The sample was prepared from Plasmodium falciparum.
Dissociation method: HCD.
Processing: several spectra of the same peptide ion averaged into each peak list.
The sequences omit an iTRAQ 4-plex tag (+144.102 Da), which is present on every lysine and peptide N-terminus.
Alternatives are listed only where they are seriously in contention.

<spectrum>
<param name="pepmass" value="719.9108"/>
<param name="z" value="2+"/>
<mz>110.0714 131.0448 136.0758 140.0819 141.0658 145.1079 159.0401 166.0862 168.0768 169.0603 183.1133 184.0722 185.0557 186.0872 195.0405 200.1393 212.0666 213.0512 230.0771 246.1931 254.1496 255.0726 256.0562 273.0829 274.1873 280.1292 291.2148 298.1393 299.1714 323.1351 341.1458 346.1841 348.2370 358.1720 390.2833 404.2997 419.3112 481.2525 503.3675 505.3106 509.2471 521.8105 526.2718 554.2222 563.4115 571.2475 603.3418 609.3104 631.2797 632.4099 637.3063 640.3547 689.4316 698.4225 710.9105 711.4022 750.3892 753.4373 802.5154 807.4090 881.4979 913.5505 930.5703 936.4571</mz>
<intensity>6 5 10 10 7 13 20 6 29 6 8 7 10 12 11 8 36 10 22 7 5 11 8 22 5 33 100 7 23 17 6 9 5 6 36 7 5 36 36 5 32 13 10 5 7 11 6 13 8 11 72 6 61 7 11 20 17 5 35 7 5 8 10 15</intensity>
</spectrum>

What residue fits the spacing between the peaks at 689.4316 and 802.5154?
The gap comes to 113.0838. The residue that fits is leucine or isoleucine (L/I), residue mass 113.0841.

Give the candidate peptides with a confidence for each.
1. SNYQLGELVK (firm)

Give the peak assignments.
imm Y = 136.0758, cleaved tag = 145.1079, y1-NH3 = 274.1873, y1 = 291.2148, internal-QLG = 299.1714, b2 = 346.1841, y2 = 390.2833, a3 = 481.2525, y3 = 503.3675, b3 = 509.2471, a4 = 609.3104, y4 = 632.4099, b4 = 637.3063, y5 = 689.4316, prec-H2O 2+ = 710.9105, prec-NH3 2+ = 711.4022, b5 = 750.3892, y6 = 802.5154, b6 = 807.4090, y7-NH3 = 913.5505, y7 = 930.5703, b7 = 936.4571

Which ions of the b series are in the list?
b2, b3, b4, b5, b6 and b7.